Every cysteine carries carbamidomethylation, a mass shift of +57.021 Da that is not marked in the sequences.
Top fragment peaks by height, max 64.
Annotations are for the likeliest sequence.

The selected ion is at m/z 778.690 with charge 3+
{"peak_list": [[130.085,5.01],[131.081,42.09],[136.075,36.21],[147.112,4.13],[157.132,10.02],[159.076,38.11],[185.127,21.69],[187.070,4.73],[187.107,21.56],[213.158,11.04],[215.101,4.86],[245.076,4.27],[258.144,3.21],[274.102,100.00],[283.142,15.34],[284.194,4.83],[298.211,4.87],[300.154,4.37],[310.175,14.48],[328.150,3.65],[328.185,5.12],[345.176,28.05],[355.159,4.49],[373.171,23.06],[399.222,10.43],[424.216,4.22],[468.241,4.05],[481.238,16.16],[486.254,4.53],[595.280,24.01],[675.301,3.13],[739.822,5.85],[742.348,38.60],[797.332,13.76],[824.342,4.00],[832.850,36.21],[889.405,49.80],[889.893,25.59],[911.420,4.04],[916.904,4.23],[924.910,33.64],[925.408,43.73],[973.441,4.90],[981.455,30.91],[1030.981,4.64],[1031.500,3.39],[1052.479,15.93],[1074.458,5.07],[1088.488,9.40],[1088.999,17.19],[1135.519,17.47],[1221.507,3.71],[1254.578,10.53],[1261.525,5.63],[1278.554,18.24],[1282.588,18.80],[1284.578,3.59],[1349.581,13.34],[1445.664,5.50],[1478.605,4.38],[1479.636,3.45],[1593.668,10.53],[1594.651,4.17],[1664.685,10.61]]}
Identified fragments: none made
Call: unassigned

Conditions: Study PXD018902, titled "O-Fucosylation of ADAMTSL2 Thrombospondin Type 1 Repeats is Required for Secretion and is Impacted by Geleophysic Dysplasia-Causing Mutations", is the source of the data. The sample is from Mus musculus. The digestion used trypsin. Acquisition: HCD on Q Exactive.